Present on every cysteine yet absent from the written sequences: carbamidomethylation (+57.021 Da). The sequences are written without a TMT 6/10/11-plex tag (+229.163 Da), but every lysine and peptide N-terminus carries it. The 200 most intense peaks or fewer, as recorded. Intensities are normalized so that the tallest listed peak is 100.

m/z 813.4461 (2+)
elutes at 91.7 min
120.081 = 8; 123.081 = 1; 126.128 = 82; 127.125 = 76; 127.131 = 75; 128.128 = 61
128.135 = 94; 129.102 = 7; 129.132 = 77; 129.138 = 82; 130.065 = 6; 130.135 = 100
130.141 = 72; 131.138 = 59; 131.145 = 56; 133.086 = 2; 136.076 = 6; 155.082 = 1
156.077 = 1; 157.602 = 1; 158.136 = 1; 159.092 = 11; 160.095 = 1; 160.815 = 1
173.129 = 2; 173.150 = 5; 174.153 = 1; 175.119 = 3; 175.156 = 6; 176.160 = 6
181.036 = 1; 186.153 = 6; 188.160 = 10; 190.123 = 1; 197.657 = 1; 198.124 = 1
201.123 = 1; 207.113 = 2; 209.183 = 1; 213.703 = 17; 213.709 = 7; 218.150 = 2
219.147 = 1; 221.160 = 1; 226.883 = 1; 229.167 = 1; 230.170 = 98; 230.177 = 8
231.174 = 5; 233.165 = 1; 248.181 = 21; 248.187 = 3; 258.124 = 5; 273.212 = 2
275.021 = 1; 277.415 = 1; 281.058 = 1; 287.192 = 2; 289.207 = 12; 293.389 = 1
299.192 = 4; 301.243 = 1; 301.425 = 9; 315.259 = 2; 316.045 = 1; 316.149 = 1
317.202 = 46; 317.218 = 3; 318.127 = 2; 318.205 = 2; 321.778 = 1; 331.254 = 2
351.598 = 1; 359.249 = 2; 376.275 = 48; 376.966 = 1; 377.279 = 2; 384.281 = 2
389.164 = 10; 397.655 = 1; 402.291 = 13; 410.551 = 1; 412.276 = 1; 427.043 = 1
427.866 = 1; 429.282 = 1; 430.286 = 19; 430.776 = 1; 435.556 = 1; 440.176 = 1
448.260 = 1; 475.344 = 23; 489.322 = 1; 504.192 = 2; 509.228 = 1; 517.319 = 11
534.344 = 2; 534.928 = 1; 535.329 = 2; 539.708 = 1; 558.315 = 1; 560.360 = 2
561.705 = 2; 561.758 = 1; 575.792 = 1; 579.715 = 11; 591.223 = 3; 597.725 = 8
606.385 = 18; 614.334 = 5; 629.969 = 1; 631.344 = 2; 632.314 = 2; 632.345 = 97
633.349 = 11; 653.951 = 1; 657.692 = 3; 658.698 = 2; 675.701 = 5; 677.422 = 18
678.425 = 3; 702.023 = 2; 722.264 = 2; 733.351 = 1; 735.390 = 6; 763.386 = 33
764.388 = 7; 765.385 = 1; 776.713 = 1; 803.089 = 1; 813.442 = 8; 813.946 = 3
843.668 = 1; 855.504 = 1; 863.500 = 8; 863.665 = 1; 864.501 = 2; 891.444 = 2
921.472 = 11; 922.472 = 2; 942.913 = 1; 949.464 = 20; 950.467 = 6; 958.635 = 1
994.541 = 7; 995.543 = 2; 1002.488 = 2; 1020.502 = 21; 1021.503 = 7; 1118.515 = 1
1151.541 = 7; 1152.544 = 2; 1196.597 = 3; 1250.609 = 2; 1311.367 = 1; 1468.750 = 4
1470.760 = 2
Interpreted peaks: [(376.275, "y1"), (475.344, "y2"), (606.385, "y3"), (677.422, "y4"), (863.500, "y5"), (994.541, "y6"), (1196.597, "y8"), (317.202, "b1"), (430.286, "b2"), (517.319, "b3"), (632.345, "b4"), (763.386, "b5"), (949.464, "b6"), (1020.502, "b7"), (1151.541, "b8"), (1250.609, "b9"), (359.249, "y1-NH3"), (412.276, "b2-H2O"), (614.334, "b4-H2O"), (1002.488, "b7-H2O"), (289.207, "a1"), (402.291, "a2"), (489.322, "a3"), (735.390, "a5"), (921.472, "a6"), (813.442, "precursor++"), (173.129, "internal IS-CO"), (201.123, "internal IS"), (258.124, "internal WA"), (316.149, "internal ISD"), (318.127, "internal MW"), (389.164, "internal MWA"), (504.192, "internal DMWA"), (159.092, "W immonium"), (230.170, "whole tag"), (126.128, "tag reporter"), (127.125, "tag reporter"), (127.131, "tag reporter"), (128.128, "tag reporter"), (128.135, "tag reporter"), (129.132, "tag reporter"), (129.138, "tag reporter"), (130.135, "tag reporter"), (130.141, "tag reporter"), (131.138, "tag reporter"), (131.145, "tag reporter"), (160.095, "W immonium isotope"), (231.174, "whole tag isotope"), (318.205, "b1 isotope"), (377.279, "y1 isotope"), (633.349, "b4 isotope"), (678.425, "y4 isotope"), (764.388, "b5 isotope"), (765.385, "b5 2nd isotope"), (813.946, "precursor++ isotope"), (864.501, "y5 isotope"), (922.472, "a6 isotope"), (950.467, "b6 isotope"), (995.543, "y6 isotope"), (1021.503, "b7 isotope"), (1152.544, "b8 isotope")]
Sequence: SISDMWAMVK
Conf.: 0.99
Alternative assignments: n/a
Elemental formula: C67[13C]8H122N14[15N]2O19S2 | Monoisotopic mass: 1624.8723 Da | Matched intensity: 85% | Observed mass: 1624.878 Da | Order taken from the database: none

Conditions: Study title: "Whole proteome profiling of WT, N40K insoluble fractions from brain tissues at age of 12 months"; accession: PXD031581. Species of origin: Mus musculus. The sample: run type: fraction series; material: hippocampus; time: 12 months of age; extract: RIPA-insoluble fraction (8 M urea, 2% SDS); tmt mix: wild type and N40K transgenic; fraction: 34. Peptides were produced with trypsin as the protease. Tandem mass spectra were obtained on Q Exactive HF by means of HCD fragmentation.